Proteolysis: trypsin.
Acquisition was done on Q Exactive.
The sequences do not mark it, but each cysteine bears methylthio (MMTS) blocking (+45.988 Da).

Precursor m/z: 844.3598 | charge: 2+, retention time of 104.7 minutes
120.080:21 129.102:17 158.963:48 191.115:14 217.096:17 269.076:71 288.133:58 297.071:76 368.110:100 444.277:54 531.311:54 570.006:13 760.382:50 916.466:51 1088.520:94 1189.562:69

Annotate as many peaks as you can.
120.080 immonium F; 129.102 y1-H2O; 269.076 a2; 297.071 b2; 368.110 b3; 444.277 y4; 531.311 y5; 760.382 y7; 916.466 y9; 1088.520 y11; 1189.562 y12

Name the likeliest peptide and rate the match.
- FCAMTGDGVNDSPSLK [99%]

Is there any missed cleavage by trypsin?
None.

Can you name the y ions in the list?
y4, y5, y7, y9, y11 and y12.

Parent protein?
Sodium/potassium exporting P-type ATPase 2 (ENA2, Q01896), residues 751 to 766 (other genes whose proteins hold it: 1).

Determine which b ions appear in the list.
b2 and b3.